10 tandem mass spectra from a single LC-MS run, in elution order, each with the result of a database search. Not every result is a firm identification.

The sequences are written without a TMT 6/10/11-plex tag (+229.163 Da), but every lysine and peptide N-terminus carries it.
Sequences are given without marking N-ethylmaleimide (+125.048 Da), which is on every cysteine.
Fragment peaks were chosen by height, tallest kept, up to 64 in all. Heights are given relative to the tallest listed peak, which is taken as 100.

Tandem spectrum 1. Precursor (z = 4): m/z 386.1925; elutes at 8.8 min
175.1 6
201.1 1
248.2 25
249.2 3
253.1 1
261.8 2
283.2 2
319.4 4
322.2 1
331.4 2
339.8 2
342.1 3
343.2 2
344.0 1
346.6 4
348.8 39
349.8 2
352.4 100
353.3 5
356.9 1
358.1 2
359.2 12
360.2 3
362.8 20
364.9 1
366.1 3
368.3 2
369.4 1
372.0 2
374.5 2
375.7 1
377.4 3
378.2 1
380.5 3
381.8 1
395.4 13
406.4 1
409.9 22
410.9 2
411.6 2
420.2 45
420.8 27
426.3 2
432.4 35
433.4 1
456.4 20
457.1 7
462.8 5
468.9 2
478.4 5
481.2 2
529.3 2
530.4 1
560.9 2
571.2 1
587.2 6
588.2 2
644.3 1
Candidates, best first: none found

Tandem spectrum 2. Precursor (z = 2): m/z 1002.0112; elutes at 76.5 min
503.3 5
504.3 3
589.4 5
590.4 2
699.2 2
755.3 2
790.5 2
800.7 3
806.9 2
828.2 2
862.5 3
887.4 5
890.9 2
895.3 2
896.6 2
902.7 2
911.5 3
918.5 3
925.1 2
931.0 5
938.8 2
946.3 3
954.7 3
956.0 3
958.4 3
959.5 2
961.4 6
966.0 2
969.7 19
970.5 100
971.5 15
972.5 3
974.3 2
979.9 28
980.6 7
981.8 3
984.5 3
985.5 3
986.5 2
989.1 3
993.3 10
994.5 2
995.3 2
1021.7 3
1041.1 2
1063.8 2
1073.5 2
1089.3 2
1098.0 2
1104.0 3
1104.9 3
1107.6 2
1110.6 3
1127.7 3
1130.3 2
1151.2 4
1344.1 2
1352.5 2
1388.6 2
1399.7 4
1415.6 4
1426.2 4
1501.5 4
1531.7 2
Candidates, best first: no confident match

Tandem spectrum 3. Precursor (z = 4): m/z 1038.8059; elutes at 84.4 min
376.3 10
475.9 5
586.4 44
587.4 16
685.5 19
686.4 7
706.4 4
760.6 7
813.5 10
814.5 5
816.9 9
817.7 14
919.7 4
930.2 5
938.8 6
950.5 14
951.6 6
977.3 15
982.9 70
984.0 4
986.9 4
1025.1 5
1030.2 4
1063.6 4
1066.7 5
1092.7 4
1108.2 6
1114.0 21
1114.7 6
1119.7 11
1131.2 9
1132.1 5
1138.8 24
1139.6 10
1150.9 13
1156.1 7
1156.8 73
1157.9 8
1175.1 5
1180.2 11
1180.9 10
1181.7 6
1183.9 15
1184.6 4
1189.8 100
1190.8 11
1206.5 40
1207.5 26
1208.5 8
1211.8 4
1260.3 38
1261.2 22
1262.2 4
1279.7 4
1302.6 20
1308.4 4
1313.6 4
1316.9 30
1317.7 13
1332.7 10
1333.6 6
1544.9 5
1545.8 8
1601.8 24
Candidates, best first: unidentified

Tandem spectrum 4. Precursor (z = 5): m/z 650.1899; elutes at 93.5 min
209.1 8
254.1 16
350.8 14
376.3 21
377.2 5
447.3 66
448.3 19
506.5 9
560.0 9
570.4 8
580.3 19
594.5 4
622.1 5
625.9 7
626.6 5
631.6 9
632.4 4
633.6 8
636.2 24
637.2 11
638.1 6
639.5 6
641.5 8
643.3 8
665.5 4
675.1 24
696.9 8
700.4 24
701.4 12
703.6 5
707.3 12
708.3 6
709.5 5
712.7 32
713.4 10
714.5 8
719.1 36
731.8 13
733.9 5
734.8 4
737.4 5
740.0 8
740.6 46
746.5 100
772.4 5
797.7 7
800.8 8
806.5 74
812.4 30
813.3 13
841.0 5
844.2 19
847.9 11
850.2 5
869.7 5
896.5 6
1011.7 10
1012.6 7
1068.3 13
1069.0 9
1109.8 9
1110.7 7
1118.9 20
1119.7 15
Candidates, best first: no confident match

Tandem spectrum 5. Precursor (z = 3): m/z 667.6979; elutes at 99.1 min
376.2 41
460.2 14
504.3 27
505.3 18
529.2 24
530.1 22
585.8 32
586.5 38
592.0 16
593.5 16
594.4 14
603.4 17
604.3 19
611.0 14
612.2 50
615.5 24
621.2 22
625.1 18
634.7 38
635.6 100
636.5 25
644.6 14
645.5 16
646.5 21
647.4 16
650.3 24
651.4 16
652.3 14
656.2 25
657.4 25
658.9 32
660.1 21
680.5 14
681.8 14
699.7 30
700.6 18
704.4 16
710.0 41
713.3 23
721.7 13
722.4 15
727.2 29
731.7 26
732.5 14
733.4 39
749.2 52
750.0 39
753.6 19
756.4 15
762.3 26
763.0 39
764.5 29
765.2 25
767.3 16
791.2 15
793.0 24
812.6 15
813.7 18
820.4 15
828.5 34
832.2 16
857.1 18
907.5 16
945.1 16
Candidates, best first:
1. DLQLLEDGDLTVIGDR: 0.25
Ion assignments: y4 460.2; b3 or y11-H2O²⁺ 586.5; b5 812.6

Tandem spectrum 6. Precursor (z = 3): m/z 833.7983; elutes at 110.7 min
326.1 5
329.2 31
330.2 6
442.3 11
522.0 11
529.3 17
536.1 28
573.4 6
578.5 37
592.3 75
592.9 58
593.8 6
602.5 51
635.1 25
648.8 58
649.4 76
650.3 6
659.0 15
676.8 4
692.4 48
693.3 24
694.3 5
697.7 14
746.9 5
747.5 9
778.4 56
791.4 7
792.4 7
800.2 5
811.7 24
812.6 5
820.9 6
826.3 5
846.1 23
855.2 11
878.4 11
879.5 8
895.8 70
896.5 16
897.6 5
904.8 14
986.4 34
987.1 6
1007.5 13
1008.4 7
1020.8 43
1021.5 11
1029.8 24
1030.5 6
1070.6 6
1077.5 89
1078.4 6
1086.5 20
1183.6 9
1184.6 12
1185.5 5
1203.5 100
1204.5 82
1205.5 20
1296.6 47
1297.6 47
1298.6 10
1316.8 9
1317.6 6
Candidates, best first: no confident match

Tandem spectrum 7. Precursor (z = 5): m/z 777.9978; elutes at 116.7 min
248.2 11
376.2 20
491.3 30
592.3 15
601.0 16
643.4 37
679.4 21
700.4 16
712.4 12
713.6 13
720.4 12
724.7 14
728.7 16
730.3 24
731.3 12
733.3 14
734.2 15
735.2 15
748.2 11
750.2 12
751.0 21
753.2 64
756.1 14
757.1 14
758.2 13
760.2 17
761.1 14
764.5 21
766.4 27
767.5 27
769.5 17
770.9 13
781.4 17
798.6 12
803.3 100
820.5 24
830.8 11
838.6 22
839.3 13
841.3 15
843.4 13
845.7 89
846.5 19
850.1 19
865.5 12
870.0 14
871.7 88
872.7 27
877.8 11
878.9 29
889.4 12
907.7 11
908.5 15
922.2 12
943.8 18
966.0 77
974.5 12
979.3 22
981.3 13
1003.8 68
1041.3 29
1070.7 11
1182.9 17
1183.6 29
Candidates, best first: unassigned

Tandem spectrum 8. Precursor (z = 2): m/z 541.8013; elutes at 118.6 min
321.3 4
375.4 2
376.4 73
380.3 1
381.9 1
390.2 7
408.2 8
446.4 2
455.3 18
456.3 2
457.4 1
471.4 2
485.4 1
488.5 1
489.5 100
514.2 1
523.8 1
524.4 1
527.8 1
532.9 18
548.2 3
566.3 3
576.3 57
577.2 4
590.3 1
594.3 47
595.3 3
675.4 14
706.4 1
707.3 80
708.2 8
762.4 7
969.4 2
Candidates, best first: none found

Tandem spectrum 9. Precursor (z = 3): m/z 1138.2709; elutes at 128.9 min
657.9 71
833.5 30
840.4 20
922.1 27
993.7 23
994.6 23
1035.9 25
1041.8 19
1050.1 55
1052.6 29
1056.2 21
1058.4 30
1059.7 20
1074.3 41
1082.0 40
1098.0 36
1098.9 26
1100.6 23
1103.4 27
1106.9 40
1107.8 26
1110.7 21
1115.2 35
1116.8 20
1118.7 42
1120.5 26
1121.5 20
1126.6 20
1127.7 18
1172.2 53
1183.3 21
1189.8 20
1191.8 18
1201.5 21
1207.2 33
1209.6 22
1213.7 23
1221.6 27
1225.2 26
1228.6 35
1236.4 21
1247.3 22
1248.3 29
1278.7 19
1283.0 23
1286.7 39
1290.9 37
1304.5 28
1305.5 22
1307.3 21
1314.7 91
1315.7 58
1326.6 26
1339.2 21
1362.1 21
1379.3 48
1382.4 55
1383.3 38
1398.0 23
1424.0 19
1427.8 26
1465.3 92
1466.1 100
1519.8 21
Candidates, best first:
1. TSLLFEDDAESGSSLFGLPPTSVPSATTK: 0.90
Ion assignments: y11²⁺ 657.9; y6 833.5; b17²⁺ 993.7; b18²⁺ 1050.1; y9 1120.5; y9 M+1 1121.5; y22²⁺ 1189.8; b9 1221.6; y23²⁺ 1247.3; b23²⁺ 1290.9; y11 1314.7; y11 M+1 1315.7; b24²⁺ 1339.2; y12 1427.8

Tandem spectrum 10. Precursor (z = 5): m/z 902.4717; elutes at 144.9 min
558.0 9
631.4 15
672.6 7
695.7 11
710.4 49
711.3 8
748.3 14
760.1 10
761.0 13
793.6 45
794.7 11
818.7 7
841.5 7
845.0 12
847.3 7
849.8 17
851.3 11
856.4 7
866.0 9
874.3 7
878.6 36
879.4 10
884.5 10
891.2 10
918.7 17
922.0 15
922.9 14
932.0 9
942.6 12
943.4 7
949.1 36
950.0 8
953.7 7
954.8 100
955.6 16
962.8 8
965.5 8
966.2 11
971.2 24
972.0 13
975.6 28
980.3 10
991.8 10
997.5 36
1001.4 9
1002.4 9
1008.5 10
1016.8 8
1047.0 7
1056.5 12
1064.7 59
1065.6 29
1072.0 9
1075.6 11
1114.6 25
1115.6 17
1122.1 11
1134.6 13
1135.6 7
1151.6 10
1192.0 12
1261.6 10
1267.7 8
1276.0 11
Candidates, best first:
1. GGSLQTCIFEEQPTLPVLLPTSSGLPPGWEEKQDDR: 0.90
Ion assignments: b5 672.6; y11²⁺ 793.6; y20³⁺ 818.7; y13²⁺ 878.6; y24³⁺ 954.8; y15²⁺ 965.5; y25³⁺ 997.5; b7 1001.4; y17²⁺ 1064.7; b8 1114.6; b8 M+1 1115.6; b18²⁺ 1134.6; b9 1261.6; y21²⁺ 1276.0

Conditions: Sample from Mus musculus. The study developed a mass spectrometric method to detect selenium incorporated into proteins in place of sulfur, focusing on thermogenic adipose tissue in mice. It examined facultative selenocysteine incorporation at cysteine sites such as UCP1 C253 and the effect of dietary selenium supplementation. The protease used was trypsin. Spectra from LTQ Orbitrap Velos, fragmentation method CID. Fragment tolerance: 0.5 m/z.